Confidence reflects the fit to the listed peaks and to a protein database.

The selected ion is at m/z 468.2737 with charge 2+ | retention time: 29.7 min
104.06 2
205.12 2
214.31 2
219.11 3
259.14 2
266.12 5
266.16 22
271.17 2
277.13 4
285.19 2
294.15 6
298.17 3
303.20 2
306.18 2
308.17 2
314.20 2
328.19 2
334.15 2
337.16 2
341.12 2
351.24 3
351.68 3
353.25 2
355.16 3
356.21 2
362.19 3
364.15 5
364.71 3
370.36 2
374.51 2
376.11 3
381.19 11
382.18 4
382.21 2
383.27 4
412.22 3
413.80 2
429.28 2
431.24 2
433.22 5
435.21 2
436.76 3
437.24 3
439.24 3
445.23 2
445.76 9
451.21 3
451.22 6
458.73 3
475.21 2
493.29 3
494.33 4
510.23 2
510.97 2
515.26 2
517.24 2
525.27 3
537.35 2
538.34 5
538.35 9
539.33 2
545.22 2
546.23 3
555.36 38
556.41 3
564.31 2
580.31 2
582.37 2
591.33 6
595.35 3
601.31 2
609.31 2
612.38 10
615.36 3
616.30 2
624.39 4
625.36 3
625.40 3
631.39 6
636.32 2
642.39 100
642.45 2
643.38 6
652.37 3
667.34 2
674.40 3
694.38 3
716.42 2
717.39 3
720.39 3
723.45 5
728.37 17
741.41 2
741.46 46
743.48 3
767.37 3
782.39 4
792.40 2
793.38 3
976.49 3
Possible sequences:
  [Carbamidomethyl]-HVSPLIGR (confidence 0.70)
  H[Carbamidomethyl]VSPLIGR (confidence 0.20)
The site of the modification is ambiguous.
From protein: Sideroflexin-1 (SFXN1, Q9H9B4)
Protein's organism: Homo sapiens
Measured neutral mass: 934.533 Da
What each peak is (best match):
mz,ion
642.39,y6
741.46,y7
555.36,y5
266.16,a2
381.19,b3
294.15,b2
591.33,b5
723.45,y7-H2O
538.34,y5-NH3
624.39,y6-H2O
625.36,y6-NH3
328.19,y3-NH3

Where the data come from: Biological source: Homo sapiens. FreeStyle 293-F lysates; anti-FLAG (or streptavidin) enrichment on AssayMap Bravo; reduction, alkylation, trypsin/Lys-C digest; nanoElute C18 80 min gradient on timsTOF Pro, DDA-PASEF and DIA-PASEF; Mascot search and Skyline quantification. The sample: strain: FreeStyle 293-F; material: cells; treatment: biotinylated GCGR agonist; dose: 1 µM; time: 10 min. enzyme=trypsin.